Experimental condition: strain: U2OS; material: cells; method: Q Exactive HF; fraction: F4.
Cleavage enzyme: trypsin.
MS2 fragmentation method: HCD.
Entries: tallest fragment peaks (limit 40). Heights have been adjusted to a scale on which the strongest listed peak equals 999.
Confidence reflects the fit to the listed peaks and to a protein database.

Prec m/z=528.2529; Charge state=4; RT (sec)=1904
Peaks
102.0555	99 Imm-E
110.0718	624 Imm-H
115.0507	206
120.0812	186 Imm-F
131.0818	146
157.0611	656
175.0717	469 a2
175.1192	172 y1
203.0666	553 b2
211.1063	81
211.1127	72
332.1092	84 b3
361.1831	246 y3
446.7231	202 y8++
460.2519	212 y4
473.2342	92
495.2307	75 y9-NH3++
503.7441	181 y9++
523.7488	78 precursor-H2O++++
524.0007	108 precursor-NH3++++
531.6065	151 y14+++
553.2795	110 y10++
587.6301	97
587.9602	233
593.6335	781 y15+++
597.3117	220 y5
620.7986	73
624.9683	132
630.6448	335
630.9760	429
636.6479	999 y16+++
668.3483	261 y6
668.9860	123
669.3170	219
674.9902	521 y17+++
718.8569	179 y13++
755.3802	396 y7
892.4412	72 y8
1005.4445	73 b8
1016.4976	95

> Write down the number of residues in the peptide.
18 residues.

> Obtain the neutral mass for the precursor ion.
In daltons, 2108.982, from (m/z − 1.00728) × 4.

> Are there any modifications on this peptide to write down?
No, nothing to report.

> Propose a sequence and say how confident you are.
1) SDEWRPSFVNHSAHVGER | very high

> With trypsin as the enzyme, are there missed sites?
No site was missed.

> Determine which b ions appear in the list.
b2, b3 and b8.

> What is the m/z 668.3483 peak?
The peak at m/z 668.3483 is y6: the last 6 residues (AHVGER), charge 1+.